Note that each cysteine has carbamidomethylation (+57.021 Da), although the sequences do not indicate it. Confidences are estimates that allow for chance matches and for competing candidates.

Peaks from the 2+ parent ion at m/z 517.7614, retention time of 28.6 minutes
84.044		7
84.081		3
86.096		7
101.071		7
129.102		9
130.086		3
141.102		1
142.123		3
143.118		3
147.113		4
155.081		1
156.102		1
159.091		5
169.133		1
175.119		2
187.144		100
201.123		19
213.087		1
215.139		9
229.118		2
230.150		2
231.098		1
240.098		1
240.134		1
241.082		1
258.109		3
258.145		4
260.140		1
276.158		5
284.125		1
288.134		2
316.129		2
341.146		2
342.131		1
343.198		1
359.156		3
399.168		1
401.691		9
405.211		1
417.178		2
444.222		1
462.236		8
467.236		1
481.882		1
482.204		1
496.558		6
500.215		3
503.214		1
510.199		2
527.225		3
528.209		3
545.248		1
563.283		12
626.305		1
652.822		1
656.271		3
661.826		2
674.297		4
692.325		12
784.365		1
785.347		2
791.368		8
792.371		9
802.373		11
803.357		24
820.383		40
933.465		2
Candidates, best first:
1. TIQETWEK, high
Chemical formula: C46H71N11O16
Precursor mass error: +0.2 ppm
Matched intensity: 76%
Bonds covered: 7 of 7
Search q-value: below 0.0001
Protein match: Cyanobacterial aminoacyl-tRNA synthetase CAAD domain-containing protein (KIW84_030058, A0A9D4XS07)
Organism: Pisum sativum
Order not fixed by the main ion series: none
Fragment annotation:
84.044 immonium E-H2O
84.081 immonium K-NH3
86.096 immonium L/I
101.071 immonium Q
129.102 y1-H2O+
130.086 y1-NH3+
147.113 y1+
159.091 immonium W
187.144 a2+
213.087 internal ET-H2O
215.139 b2+
231.098 internal ET
240.098 internal QE-H2O
258.109 internal QE
258.145 y2-H2O+
260.140 internal TW-CO
276.158 y2+
288.134 internal TW
316.129 internal WE
341.146 internal QET-H2O
343.198 b3+
359.156 internal QET
399.168 internal ETW-H2O
401.691 y6-H2O++
417.178 internal ETW
444.222 y3-H2O+
462.236 y3+
467.236 y7++
563.283 y4+
692.325 y5+
802.373 y6-H2O+
803.357 y6-NH3+
820.383 y6+
933.465 y7+

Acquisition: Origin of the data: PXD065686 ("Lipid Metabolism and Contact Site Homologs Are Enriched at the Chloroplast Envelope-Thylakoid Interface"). The sample was obtained from Lathyrus oleraceus. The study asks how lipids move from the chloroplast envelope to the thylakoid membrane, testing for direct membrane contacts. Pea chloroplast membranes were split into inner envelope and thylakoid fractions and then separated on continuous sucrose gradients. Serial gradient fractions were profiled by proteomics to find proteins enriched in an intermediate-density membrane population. Experimental condition: material: chloroplast membrane fraction; extract: sucrose gradient membrane fraction, in-gel tryptic digest. Digestion was done with trypsin. Data acquired on Orbitrap Eclipse.